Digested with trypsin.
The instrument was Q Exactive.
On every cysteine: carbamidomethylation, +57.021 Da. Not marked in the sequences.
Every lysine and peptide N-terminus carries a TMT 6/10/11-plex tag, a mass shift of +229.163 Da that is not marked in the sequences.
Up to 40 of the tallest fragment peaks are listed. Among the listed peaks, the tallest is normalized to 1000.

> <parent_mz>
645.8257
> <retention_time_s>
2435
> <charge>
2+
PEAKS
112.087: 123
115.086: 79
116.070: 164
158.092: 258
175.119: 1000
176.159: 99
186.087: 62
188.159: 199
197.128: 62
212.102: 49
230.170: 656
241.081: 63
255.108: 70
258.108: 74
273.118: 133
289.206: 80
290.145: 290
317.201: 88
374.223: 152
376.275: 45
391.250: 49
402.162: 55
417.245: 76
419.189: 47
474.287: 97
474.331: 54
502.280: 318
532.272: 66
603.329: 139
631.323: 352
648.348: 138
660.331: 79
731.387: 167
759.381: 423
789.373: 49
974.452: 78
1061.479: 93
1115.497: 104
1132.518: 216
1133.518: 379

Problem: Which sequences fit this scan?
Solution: SGQEQIEDR
Estimated confidence: secure, 99%

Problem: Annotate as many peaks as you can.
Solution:
175.119 → y1
290.145 → y2
419.189 → y3
532.272 → y4
660.331 → y5
789.373 → y6
974.452 → y8
317.201 → b1
374.223 → b2
502.280 → b3
631.323 → b4
759.381 → b5
158.092 → y1-NH3
273.118 → y2-NH3
402.162 → y3-NH3
289.206 → a1
474.287 → a3
603.329 → a4
731.387 → a5
186.087 → int GQ
258.108 → int QE
112.087 → imm(R-NH3)
230.170 → whole tag

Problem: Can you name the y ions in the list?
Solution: y1, y2, y3, y4, y5, y6 and y8.

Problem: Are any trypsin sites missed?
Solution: It has none.